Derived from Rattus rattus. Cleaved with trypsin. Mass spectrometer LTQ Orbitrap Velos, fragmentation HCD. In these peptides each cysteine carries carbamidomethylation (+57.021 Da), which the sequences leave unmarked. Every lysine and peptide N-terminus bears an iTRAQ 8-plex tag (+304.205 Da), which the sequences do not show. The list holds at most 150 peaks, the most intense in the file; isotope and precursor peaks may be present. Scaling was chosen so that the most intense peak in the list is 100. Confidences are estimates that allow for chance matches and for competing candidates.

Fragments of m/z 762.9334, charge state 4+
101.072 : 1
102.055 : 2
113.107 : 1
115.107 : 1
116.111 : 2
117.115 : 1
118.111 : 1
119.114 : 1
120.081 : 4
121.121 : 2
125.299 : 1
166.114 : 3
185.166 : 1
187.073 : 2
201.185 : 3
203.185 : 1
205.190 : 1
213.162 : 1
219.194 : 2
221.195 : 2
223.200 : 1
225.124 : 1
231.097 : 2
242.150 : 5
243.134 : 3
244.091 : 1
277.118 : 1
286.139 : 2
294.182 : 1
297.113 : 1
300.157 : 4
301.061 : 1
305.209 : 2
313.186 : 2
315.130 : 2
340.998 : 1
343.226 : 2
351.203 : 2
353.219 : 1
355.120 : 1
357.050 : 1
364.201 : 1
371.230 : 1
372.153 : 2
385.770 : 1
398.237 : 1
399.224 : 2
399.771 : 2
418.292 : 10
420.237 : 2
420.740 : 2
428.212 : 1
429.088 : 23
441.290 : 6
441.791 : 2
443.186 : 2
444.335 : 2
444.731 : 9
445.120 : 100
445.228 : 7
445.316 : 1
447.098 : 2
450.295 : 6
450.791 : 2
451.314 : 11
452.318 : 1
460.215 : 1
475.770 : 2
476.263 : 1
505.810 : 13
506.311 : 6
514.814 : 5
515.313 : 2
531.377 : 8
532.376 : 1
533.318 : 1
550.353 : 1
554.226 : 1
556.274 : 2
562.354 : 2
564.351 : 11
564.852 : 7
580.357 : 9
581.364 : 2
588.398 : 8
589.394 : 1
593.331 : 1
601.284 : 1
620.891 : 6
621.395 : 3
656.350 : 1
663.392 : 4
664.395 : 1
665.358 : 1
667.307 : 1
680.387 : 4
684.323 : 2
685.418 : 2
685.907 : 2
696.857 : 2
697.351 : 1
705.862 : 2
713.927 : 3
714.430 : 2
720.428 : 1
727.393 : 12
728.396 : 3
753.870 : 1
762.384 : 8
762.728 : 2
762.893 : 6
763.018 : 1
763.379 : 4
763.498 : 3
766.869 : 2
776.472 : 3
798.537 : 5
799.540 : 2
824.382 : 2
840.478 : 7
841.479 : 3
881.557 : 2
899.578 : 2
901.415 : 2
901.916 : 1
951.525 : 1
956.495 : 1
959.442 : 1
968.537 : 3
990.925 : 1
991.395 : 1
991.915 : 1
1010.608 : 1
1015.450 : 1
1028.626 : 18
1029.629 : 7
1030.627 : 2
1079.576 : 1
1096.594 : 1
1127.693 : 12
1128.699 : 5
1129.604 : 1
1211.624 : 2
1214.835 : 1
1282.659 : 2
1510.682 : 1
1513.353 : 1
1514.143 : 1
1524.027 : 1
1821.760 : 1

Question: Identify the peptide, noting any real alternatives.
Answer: ILGPLTEVLEGVLQADQQLM(+15.99)EK [0.99]

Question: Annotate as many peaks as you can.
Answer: 1028.63: b_7, 727.39: y_3, 1127.69: b_8, 451.31: y_1, 418.29: b_1, 580.36: y_2, 531.38: b_2, 588.40: b_3, 840.48: y_4, 1029.63: b_7 M+1, 798.54: b_5, 1128.70: b_8 M+1, 663.39: y_3-CH4SO, 300.16: internal-LEG, 841.48: y_4 M+1, 776.47: y_4-CH4SO, 728.40: y_3 M+1, 968.54: y_5, 799.54: b_5 M+1, 696.86: y_9-H2O²⁺, 581.36: y_2 M+1, 315.13: internal-QAD, 102.06: immonium E, 443.19: internal-QADQ, 121.12: reporter ion, 475.77: y_5-H2O²⁺, 705.86: y_9²⁺, 399.22: internal-VLEG, 562.35: y_2-H2O, 286.14: internal-EGV, 899.58: b_6, 372.15: internal-DQQ, 1282.66: y_8, 1211.62: y_7, 305.21: cleaved tag, 1030.63: b_7 M+2, 116.11: reporter ion, 313.19: internal-LQA, 119.11: reporter ion, 1010.61: b_7-H2O, 697.35: y_9-H2O²⁺ M+1, 364.20: y_3²⁺, 428.21: internal-LQAD, 113.11: reporter ion, 115.11: reporter ion, 1096.59: y_6, 118.11: reporter ion, 117.12: reporter ion, 532.38: b_2 M+1, 664.40: y_3-CH4SO M+1, 398.24: internal-GVLQ, 476.26: y_5-NH3²⁺, 452.32: y_1 M+1, 101.07: immonium Q, 589.39: b_3 M+1, 1079.58: y_6-NH3

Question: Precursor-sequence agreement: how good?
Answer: Against the calculated m/z of 762.9332, the error is +0.2 ppm.

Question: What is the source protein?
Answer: Nucleoporin NUP188 (Nup188, F1LRC6, Rattus norvegicus), residues 1180 to 1201.